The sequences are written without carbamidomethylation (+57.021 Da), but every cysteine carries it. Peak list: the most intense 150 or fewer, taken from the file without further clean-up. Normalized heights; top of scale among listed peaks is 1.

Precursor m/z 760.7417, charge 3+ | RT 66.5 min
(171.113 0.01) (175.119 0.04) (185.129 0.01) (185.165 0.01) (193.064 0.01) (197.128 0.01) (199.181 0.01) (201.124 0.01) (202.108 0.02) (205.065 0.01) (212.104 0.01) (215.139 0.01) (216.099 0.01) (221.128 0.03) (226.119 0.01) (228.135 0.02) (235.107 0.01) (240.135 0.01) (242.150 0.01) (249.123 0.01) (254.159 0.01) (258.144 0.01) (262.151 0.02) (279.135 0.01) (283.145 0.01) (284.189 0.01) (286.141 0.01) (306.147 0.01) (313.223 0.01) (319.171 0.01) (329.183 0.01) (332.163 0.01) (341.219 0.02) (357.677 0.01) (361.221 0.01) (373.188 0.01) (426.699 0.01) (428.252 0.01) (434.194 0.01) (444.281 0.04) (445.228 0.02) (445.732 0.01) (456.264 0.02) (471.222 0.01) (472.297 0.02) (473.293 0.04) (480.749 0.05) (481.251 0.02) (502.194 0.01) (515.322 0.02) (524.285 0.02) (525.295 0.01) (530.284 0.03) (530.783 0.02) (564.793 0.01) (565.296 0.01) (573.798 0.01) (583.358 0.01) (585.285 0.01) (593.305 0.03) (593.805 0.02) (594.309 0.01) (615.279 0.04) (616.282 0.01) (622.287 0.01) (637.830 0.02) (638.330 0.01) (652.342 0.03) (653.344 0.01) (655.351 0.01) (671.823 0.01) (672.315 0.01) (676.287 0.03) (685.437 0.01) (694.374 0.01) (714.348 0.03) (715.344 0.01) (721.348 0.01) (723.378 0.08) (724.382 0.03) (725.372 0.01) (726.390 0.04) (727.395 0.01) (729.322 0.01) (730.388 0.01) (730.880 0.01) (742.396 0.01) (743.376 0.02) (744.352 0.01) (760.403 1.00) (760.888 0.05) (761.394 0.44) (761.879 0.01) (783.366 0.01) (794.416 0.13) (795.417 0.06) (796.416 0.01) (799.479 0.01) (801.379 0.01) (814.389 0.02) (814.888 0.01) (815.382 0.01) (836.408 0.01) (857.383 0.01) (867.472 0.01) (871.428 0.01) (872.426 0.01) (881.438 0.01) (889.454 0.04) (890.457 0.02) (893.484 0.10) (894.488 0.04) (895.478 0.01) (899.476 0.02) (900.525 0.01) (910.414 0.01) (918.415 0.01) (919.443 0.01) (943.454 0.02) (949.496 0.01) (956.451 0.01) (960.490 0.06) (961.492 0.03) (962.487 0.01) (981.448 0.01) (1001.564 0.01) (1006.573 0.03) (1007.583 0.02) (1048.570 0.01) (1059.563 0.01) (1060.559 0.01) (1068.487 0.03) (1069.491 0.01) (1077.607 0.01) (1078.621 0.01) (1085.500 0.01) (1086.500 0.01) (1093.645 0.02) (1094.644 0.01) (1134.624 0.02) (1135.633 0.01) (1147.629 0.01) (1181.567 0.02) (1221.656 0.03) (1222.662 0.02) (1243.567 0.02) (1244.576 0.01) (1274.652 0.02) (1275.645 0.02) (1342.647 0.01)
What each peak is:
- y(1), 175.119
- y(2), 262.151
- y(3), 361.221
- y(4), 524.285
- y(5), 652.342
- y(6), 723.378
- y(7), 794.416
- y(8), 893.484
- y(9), 1006.573
- y(10), 1077.607
- y(11), 1134.624
- y(12), 1221.656
- b(6), 655.351
- b(7), 726.390
- b(8), 889.454
- b(8) 2+, 445.228
- b(9), 960.490
- b(9) 2+, 480.749
- b(10), 1059.563
- b(10) 2+, 530.284
- b(11) 2+, 573.798
- b(13), 1274.652
- b(13) 2+, 637.830
- b(14) 2+, 694.374
- b(6)-H2O 2+, 319.171
- b(11)-H2O 2+, 564.793
- b(12)-H2O 2+, 593.305
- internal AV, 171.113
- internal AL, 185.129
- internal SGA, 216.099
- internal AY, 235.107
- internal AVS-H2O, 240.135
- internal GAL, 242.150
- internal AVS, 258.144
- internal AAY, 306.147
- internal SGAL, 329.183
- internal GALV, 341.219
- b(8) 2+ isotope, 445.732
- b(9) 2+ isotope, 481.251
- b(10) 2+ isotope, 530.783
- b(11)-H2O 2+ isotope, 565.296
- b(12)-H2O 2+ isotope, 593.805
- b(12)-H2O 2+ 2nd isotope, 594.309
- b(13) 2+ isotope, 638.330
- y(5) isotope, 653.344
- y(6) isotope, 724.382
- b(7) isotope, 727.395
- y(7) isotope, 795.417
- y(7) 2nd isotope, 796.416
- b(8) isotope, 890.457
- y(8) isotope, 894.488
- b(9) isotope, 961.492
- b(9) 2nd isotope, 962.487
- y(9) isotope, 1007.583
- b(10) isotope, 1060.559
- y(11) isotope, 1135.633
- y(12) isotope, 1222.662
- b(13) isotope, 1275.645
Best match: KVNQNAAYAVSGALVAAQYVSR
How sure: 0.99
Formula: C100H162N30O31
Calculated mass: 2279.2022 Da
Cleavages seen: 16 of 21
Protein match: Uncharacterized protein (Esi_0209_0036, D7FQW4)
Residues: 128-149
Organism: Ectocarpus siliculosus
Measured neutral mass: 2279.203 Da
Stretches of unproven order: K1-A6

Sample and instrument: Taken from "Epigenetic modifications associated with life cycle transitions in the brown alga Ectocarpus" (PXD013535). The specimen is from Ectocarpus siliculosus. Recorded for this sample: strain: Ec32; material: histones from isolated nuclei; extract: acid-extracted histones, SDS-PAGE gel band, protease digest. Digested with trypsin. Precursors were fragmented using HCD; instrument: Q Exactive HF-X.